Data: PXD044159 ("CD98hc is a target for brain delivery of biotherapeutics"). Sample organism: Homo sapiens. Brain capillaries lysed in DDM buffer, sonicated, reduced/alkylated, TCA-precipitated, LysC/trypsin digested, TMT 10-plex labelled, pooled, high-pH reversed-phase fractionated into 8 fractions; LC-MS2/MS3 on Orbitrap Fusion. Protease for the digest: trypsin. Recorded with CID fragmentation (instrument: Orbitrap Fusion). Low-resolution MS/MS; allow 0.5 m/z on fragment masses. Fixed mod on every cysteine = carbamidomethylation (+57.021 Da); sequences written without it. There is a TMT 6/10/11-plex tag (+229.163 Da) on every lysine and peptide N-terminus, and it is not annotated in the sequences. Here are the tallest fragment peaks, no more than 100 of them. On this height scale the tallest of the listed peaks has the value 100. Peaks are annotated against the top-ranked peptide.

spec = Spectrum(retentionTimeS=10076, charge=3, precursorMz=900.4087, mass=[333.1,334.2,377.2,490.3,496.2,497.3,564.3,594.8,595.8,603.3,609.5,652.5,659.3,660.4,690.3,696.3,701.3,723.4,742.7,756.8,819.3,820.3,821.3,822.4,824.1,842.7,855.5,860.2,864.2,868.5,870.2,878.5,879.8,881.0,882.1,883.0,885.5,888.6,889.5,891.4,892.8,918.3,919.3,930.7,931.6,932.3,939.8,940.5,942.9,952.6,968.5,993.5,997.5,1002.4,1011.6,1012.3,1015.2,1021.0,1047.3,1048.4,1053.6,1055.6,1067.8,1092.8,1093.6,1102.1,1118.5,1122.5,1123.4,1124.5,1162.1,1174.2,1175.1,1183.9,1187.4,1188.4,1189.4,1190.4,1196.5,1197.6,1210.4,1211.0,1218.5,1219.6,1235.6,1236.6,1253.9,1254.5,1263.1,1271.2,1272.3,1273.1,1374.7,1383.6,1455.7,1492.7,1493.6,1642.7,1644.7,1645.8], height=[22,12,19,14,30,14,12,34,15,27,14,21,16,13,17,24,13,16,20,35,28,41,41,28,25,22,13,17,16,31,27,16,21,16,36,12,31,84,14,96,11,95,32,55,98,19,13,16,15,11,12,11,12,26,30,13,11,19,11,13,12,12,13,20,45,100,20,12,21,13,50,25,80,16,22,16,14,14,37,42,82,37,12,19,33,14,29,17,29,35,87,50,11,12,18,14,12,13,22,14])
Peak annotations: [(333.1, "y3"), (496.2, "y4"), (659.3, "y5"), (819.3, "y6"), (918.3, "y7"), (1055.6, "y8"), (742.7, "y12(2+)"), (824.1, "y13(2+)"), (1002.4, "y16(2+)"), (1067.8, "y17(2+)"), (1118.5, "y18(2+)"), (1162.1, "y19(2+)"), (377.2, "b1"), (696.3, "b4"), (940.5, "b6"), (1053.6, "b7"), (1644.7, "b12"), (891.4, "b13(2+)"), (1021.0, "b15(2+)"), (1219.6, "b18(2+)"), (1263.1, "b19(2+)"), (1093.6, "b16-H2O(2+)"), (1175.1, "b17-H2O(2+)"), (497.3, "y4 isotope"), (919.3, "y7 isotope"), (1645.8, "b12 isotope")]
Putative peptide: FSTMPFLYCNPGDVCYYASR with a sodium ion in place of a proton (+21.982 Da) (unlocalised) [weak]